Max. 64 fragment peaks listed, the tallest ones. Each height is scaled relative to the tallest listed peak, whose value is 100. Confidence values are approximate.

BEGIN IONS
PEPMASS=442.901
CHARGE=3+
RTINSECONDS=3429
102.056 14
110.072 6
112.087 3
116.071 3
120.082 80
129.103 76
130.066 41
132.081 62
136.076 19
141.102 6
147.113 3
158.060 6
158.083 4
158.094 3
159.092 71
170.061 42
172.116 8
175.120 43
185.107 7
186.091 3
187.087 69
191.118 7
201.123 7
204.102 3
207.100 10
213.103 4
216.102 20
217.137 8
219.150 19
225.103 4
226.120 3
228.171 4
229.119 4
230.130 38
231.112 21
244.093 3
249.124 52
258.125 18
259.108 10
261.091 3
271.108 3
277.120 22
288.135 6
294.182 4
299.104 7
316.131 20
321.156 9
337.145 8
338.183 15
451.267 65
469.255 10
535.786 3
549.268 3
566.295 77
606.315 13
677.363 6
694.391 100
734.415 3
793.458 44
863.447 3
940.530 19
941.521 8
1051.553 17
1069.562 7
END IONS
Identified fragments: y1 (175.120), y2 (338.183), y3 (451.267), y4 (566.295), y5 (694.391), y6 (793.458), y7 (940.530), y8 (1069.562), b2 (258.125), y1-17 (158.094), y2-17 (321.156), y4-17 (549.268), y5-17 (677.363), y8-18 (1051.553), a2 (230.130), int DL-28 (201.123), int VK (228.171), int DL (229.119), int EF-28 (249.124), int EF-18 (259.108), int EF (277.120), int WE-28 (288.135), int WE (316.131), immonium E (102.056), immonium R-17 (112.087), immonium F (120.082), immonium Y (136.076), immonium W (159.092)
Assignment: AWEFVKDLYR
Reliability: almost certain
Calculated monoisotopic mass: 1325.6768 Da | Share of listed intensity explained: 61% | Cleavages seen: 8 of 9 | Precursor neutral mass: 1325.681 Da

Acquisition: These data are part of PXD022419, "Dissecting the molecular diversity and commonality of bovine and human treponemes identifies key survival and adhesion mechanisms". Cell pellets lysed in SDS/DTT with heating and sonication, FASP digestion with trypsin, desalted; nanoLC on a 50 cm C18 column with a 90 min gradient; Q Exactive data-dependent top-10 HCD. Experimental condition: material: cell pellet. Proteins were proteolysed with trypsin. Instrument: Q Exactive.